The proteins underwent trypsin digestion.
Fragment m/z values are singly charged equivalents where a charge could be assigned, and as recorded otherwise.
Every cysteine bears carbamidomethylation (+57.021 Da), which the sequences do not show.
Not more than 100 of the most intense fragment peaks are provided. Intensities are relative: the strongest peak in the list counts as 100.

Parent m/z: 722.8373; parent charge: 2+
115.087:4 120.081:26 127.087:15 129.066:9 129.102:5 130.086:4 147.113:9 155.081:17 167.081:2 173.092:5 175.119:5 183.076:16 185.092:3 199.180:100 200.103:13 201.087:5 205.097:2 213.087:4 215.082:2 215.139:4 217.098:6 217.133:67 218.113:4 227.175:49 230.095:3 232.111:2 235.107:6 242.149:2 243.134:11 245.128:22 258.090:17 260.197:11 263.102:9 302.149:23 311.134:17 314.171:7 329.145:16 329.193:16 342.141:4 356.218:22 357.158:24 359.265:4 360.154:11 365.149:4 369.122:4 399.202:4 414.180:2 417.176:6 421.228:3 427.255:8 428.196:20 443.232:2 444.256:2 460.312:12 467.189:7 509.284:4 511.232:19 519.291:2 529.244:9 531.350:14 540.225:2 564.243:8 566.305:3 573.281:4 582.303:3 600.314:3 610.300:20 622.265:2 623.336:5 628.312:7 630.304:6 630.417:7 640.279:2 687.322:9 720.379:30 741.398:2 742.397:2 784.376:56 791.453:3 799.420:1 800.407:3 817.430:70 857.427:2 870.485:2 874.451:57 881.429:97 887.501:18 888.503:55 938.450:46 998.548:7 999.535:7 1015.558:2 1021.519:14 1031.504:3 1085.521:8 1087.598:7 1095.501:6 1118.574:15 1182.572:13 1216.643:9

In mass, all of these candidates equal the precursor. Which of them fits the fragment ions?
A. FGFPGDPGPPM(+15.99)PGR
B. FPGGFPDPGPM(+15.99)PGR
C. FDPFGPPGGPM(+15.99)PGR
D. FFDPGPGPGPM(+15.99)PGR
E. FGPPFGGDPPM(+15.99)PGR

C, peptide FDPFGPPGGPM(+15.99)PGR. Matched b and y ions by option: 4 for A, 6 for B, 13 for C, 8 for D and 6 for E.

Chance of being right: 0.99
Fragment matches: F immonium (120.081); y1 (175.119); a2 (235.107); b2 (263.102); internal PFG (302.149); y3 (329.193); b3-H2O (342.141); b3 (360.154); internal PFGP (399.202); internal DPFG (417.176); y5-CH4SO (509.284); b5 (564.243); y6-CH4SO (566.305); y5 (573.281); y6 (630.304); y7 (687.322); y8-CH4SO (720.379); y8 (784.376); y9-CH4SO (817.430); y10-CH4SO (874.451); y9 (881.429); y10 (938.450); y11-CH4SO (1021.519); y11 (1085.521); y12-CH4SO (1118.574); y12 (1182.572)